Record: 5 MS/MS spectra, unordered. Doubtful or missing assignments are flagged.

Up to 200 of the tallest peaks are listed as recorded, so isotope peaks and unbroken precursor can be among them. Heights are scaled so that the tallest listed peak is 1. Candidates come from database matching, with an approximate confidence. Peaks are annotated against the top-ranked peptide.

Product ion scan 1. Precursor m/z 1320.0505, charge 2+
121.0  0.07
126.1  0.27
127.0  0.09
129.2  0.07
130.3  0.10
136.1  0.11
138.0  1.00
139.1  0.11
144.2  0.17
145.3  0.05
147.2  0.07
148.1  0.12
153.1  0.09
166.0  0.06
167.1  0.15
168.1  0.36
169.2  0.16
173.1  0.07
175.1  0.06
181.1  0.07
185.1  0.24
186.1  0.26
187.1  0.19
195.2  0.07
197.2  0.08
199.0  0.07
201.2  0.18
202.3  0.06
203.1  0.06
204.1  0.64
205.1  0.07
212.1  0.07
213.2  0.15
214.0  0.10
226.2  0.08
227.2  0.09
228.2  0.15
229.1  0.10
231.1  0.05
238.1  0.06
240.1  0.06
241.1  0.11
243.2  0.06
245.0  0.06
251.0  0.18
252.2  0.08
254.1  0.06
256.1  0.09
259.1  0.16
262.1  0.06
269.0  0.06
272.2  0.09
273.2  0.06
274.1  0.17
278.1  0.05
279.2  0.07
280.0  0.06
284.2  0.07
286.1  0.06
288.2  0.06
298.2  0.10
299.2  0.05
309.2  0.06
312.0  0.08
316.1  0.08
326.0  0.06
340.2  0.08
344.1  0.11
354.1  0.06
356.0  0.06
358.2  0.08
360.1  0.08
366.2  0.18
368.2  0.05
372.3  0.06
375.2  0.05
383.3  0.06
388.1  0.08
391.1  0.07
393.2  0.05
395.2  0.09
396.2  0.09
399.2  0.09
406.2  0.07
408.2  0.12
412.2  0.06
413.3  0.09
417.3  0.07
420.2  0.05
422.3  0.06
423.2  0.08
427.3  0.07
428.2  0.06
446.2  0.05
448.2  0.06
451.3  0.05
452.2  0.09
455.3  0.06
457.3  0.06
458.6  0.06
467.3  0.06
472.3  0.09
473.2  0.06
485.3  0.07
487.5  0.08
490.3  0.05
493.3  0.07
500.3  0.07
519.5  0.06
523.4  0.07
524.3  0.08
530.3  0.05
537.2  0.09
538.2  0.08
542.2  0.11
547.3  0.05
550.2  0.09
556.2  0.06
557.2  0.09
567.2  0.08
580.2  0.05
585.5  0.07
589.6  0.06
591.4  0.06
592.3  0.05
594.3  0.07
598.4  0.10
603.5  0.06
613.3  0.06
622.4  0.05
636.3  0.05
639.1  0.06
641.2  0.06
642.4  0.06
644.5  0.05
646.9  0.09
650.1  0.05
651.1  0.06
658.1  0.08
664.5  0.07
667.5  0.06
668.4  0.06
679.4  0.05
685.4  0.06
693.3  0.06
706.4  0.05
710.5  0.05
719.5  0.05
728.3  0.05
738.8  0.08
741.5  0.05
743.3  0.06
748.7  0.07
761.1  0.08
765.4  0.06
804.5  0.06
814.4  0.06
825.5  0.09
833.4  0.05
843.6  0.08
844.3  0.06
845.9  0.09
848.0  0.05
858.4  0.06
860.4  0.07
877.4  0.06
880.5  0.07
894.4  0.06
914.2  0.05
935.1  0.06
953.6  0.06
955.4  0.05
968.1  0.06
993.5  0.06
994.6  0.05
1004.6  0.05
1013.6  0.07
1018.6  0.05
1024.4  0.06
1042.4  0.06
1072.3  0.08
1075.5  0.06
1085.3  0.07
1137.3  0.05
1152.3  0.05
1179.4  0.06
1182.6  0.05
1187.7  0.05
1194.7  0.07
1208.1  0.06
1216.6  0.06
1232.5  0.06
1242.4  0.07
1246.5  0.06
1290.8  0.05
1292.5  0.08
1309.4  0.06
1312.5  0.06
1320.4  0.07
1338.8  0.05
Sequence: none found

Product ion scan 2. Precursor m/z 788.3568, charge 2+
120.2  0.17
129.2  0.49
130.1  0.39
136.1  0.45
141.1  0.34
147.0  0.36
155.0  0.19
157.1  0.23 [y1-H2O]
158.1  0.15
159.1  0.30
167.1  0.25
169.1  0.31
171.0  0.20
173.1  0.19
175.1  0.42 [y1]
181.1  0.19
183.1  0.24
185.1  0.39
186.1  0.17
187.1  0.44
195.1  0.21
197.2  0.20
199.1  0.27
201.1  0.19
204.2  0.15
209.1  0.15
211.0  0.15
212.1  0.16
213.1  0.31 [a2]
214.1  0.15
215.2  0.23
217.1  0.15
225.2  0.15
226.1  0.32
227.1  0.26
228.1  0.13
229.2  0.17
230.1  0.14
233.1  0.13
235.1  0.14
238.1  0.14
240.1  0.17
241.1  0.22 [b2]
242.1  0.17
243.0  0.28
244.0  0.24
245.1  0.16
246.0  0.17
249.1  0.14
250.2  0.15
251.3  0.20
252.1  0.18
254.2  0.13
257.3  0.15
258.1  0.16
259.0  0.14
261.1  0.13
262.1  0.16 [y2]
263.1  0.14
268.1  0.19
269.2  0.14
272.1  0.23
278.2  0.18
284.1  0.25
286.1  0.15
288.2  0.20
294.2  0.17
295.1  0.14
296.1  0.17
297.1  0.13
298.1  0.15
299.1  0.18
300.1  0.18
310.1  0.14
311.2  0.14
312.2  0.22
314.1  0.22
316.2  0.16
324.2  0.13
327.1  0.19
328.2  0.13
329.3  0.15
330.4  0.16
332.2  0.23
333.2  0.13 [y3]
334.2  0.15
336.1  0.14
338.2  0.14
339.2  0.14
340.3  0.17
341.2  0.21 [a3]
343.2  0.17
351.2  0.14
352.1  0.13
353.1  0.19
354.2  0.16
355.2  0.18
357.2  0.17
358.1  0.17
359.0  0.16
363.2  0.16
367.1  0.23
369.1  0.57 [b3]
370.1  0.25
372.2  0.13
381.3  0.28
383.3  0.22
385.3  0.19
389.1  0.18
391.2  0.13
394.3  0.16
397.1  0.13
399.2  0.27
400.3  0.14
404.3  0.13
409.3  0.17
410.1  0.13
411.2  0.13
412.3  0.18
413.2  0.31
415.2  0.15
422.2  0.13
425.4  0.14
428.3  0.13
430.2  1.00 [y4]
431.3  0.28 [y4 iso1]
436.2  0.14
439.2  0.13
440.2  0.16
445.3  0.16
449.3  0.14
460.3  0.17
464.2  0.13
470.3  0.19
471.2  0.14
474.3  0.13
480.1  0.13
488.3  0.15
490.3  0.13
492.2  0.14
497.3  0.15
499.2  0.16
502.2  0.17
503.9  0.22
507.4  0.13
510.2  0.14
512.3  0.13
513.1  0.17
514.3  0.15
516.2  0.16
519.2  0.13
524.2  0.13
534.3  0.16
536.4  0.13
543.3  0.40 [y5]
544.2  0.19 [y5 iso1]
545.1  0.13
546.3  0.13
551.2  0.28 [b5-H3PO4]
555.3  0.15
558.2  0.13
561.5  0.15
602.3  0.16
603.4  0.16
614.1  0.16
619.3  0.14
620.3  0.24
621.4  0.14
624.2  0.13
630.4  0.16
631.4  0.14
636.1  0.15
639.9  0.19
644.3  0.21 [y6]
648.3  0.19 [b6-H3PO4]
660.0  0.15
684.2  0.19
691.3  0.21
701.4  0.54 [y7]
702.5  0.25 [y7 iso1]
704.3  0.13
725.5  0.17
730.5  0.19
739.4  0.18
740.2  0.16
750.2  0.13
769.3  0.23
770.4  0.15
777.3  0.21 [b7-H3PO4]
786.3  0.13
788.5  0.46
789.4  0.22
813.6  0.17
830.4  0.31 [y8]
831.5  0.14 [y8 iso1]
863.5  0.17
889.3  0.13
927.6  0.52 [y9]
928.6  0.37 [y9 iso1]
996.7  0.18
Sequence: (pyro)-QEQLS(ph)PEGTLPASR (0.99)
Organism: Mus musculus

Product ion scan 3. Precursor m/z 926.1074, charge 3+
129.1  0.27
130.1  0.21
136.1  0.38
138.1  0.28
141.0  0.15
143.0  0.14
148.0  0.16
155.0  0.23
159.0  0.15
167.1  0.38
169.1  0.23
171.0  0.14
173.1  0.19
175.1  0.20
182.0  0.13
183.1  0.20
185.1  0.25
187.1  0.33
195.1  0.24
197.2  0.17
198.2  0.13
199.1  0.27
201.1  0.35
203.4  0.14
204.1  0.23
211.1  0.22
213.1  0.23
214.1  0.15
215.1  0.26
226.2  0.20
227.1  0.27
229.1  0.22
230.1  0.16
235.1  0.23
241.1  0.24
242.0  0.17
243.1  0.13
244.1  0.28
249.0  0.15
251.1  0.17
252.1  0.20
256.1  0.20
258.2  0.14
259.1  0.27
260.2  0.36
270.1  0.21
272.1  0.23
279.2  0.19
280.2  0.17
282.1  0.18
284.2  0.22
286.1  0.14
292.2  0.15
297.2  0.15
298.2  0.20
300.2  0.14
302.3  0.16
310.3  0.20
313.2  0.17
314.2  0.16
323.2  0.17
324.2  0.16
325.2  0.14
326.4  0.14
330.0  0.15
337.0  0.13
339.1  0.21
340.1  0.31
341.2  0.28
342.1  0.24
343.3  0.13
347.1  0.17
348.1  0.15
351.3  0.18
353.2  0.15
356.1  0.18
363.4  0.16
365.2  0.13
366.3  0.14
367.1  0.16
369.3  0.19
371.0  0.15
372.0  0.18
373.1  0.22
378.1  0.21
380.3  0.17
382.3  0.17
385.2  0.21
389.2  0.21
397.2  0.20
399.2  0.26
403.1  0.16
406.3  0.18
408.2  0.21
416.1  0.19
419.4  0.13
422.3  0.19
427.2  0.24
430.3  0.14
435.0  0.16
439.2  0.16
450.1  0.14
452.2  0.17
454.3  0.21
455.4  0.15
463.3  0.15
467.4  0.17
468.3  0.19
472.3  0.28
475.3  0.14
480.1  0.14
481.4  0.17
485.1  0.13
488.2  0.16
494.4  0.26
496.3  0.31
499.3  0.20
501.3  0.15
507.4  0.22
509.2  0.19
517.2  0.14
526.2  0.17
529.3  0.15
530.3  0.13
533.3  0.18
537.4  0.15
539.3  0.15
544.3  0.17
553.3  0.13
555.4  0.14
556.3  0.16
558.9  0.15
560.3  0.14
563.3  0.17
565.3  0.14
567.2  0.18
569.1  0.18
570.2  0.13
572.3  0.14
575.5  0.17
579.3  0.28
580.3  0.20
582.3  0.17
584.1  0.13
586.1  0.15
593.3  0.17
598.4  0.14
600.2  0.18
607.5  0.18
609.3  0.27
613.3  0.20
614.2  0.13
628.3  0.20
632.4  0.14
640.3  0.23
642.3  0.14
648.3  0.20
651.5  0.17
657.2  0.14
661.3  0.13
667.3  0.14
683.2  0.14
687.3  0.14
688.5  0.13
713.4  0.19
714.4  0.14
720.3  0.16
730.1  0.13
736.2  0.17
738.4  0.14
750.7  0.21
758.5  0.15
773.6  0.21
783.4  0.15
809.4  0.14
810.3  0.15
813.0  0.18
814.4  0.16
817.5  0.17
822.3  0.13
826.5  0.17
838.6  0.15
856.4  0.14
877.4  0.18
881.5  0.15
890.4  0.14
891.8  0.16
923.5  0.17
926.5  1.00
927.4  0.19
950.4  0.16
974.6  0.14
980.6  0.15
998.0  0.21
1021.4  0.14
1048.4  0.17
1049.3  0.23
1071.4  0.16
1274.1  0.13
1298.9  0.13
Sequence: no confident match

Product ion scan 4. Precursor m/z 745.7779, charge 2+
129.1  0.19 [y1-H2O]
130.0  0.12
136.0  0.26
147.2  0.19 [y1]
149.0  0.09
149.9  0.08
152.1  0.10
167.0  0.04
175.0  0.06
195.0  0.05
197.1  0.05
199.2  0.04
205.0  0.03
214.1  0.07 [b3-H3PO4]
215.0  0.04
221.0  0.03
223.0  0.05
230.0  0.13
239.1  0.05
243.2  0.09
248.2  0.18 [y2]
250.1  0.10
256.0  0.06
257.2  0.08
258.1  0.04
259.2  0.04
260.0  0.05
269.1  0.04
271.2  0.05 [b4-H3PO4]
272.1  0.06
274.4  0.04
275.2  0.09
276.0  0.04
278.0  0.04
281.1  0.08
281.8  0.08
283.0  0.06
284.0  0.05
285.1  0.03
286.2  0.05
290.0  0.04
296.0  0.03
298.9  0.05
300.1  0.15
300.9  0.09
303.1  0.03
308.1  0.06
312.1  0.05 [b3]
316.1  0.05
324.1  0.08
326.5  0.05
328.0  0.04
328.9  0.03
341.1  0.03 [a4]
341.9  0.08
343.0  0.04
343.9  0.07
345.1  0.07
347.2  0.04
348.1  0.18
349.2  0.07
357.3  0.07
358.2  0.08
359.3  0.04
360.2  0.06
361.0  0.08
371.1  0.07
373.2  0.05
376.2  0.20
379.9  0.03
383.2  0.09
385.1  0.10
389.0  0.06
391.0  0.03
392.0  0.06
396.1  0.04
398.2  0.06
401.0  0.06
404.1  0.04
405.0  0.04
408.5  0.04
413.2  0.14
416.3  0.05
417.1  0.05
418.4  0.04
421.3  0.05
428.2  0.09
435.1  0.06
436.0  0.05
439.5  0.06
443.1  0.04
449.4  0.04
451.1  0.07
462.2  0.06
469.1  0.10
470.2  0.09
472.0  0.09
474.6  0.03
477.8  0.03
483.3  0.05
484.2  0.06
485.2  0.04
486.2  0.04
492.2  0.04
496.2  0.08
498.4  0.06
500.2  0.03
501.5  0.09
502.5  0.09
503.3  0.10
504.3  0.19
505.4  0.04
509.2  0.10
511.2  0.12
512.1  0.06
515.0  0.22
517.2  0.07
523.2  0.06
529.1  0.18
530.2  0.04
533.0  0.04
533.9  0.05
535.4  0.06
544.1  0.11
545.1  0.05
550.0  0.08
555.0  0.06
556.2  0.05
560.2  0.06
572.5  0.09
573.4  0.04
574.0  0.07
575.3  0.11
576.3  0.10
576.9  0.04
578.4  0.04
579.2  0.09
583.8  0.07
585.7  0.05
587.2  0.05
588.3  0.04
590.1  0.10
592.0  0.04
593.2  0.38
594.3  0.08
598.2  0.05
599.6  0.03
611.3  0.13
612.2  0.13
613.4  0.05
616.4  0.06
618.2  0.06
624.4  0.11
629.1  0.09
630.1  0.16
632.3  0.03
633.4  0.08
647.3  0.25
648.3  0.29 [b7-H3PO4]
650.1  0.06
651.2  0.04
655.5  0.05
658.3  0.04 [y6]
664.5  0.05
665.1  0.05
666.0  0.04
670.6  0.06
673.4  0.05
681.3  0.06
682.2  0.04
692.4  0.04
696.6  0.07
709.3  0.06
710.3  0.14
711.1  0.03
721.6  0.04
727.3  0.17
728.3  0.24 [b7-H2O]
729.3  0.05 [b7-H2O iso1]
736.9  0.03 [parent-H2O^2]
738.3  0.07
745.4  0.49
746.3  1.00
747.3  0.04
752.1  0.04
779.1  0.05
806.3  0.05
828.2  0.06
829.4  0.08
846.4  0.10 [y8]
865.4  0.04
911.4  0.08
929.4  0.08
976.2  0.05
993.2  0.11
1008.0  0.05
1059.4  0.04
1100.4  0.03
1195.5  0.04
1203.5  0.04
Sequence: SGS(ph)GEM(ox)TSEGSHTK (0.55) or S(ph)GSGEM(ox)TSEGSHTK (0.30)
The peaks do not settle the modification site.
Organism: Mus musculus

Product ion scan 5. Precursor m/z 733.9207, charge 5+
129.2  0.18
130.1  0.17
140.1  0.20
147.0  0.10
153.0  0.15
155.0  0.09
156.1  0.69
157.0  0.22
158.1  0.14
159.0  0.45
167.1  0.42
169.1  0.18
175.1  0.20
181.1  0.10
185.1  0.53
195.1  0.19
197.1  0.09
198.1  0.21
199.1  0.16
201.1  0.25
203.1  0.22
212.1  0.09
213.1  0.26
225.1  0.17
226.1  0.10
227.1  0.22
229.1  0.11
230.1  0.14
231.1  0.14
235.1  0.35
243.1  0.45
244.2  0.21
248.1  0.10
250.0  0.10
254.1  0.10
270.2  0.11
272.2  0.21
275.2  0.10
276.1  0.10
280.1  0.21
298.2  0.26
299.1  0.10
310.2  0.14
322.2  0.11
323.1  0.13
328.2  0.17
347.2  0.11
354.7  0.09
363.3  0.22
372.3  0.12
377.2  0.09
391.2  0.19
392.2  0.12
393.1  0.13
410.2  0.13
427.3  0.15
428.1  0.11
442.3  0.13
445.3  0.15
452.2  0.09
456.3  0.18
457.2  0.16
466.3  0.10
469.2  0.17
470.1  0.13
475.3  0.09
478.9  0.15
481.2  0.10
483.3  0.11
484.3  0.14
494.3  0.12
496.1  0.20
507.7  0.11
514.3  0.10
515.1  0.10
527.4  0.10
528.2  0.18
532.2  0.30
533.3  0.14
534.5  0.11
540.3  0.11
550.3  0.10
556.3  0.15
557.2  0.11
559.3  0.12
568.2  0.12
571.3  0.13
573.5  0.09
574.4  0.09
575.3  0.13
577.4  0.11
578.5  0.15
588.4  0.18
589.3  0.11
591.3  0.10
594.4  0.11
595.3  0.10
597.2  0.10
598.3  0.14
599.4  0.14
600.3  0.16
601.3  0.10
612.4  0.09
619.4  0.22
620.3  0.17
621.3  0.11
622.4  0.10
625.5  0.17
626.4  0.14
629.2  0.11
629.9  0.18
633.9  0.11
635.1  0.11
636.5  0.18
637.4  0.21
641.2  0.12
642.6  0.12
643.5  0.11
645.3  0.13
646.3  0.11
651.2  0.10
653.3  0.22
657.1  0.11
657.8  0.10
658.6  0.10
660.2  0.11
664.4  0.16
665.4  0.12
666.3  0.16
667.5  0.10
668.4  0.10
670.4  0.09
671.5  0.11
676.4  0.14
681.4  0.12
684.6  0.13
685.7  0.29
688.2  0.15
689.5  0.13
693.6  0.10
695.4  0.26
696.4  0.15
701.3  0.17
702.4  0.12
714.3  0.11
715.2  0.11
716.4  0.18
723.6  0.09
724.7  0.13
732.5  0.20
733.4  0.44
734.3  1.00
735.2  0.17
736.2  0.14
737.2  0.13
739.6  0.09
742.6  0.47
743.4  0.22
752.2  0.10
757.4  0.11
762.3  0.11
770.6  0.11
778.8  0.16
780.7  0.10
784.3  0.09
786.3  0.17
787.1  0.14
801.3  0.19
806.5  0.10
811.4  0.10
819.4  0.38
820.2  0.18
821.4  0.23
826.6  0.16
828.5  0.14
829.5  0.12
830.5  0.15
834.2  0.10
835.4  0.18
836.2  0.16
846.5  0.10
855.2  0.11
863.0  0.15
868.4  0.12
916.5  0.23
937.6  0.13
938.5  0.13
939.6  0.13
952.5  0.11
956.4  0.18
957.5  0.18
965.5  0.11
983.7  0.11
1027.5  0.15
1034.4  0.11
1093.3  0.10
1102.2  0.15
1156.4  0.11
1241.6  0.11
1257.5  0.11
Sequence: no peptide assigned

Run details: organism=Mus musculus. These spectra were measured on Orbitrap Fusion Lumos. Low-resolution MS/MS; allow 0.5 m/z on fragment masses.